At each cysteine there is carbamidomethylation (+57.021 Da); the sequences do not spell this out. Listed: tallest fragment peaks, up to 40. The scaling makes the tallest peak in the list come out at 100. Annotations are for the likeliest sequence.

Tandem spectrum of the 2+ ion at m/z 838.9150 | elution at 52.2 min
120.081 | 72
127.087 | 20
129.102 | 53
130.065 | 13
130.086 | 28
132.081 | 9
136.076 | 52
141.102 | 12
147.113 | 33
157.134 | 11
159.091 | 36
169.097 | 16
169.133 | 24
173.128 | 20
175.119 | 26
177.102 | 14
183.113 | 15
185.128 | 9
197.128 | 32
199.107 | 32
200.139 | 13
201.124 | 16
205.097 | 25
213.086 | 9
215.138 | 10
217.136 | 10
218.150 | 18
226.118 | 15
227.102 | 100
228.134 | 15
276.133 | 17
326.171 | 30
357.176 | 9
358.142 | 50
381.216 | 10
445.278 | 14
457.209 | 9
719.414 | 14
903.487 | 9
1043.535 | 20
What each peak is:
- y1-H2O, 129.102
- y1-NH3, 130.086
- y1, 147.113
- a2, 169.133
- b2, 197.128
- y2-H2O, 200.139
- y2-NH3, 201.124
- y2, 218.150
- b3, 326.171
- LEN internal, 357.176
- PEM internal, 358.142
- y4, 445.278
- b4, 457.209
- y8, 903.487
- y10-CH4SO, 1043.535
Putative IDs:
1. VPEMIGM(+15.99)SELENLAK - good, 95%
Modifications: oxidation on M7
Molecular formula: C71H121N17O25S2
Error: -0.4 ppm
Matched intensity: 38%
Backbone bonds with an ion: 7 of 14
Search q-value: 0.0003
Observed mass: 1675.815 Da

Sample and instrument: Cleaved with trypsin. Acquired with HCD fragmentation.